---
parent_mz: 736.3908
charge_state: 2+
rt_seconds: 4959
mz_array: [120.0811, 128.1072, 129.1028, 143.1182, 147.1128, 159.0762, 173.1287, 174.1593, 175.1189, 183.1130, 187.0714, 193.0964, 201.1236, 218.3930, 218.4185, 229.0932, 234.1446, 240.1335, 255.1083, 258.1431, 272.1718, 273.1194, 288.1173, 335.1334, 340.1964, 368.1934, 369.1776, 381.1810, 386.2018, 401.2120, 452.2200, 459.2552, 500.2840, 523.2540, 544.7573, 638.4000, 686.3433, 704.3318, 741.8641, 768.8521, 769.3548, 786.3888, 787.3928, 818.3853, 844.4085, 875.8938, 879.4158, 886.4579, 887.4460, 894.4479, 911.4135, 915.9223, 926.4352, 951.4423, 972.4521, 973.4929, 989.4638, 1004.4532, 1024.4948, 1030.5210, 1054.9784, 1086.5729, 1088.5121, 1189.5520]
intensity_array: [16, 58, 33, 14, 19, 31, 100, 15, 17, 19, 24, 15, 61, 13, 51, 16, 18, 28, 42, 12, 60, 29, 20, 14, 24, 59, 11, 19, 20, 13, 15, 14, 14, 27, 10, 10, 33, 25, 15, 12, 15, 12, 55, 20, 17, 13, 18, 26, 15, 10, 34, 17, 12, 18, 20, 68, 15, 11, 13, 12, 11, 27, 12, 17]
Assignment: (cam)-GGTLLSVTGEVEPR (fair, 65%); other (speculative, 35%)
Observed mass: 1470.767 Da
What each peak is:
175.1189,y1
240.1335,int VTG-H2O
255.1083,b3-H2O
258.1431,int VTG
272.1718,y2
273.1194,b3
288.1173,int TGE
368.1934,b4-H2O
386.2018,b4
401.2120,y3
500.2840,y4
686.3433,y6
787.3928,y7
886.4579,y8
973.4929,y9
1086.5729,y10

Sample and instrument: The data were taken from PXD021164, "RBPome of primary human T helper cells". The specimen is from Homo sapiens. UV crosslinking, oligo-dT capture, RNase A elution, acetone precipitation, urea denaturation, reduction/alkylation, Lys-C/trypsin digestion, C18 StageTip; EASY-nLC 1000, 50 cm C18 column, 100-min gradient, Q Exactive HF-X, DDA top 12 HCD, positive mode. Experimental condition: material: induced regulatory CD4+ T cells; treatment: UV crosslinking; extract: oligo-dT RNA interactome capture eluate, RNase treated. The protease used was trypsin. Method used for fragmentation: HCD.